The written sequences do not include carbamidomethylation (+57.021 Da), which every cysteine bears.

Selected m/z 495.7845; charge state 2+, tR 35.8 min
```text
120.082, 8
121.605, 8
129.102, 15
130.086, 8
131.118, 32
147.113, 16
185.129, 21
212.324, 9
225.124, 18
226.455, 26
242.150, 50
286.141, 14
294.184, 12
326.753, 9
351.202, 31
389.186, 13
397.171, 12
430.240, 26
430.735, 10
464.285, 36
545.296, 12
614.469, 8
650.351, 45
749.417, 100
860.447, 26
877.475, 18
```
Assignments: y(1) +K at 147.113, y(2) +F at 294.184, y(3) +G at 351.202, y(4) +I at 464.285, y(6) +AD at 650.351, y(7) +V at 749.417, y(8) +Q at 877.475, b(2) +IQ at 242.150, y(1)-H2O at 129.102, y(1)-NH3 at 130.086, y(8)-NH3 at 860.447, y(8)-H2O²⁺ at 430.240, y(8)-NH3²⁺ at 430.735, b(2)-NH3 at 225.124, int. VAD at 286.141, F immonium at 120.082
Rank 1: IQVADIGFK (very strong, 99%)
Monoisotopic mass: 989.5546 Da | Mass error: -0.1 ppm | Intensity explained: 74% | Backbone bonds with an ion: 7 of 8 | Measured neutral mass: 989.554 Da

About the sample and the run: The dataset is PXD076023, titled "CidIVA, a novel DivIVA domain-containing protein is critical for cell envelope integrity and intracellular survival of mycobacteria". Conditions of this sample: organism: Mycobacterium smegmatis; material: cell lysate immunoprecipitate; treatment: anti-FLAG pull-down; time: 12 h growth. Digested with trypsin. Data were collected with HCD fragmentation on orbitrap.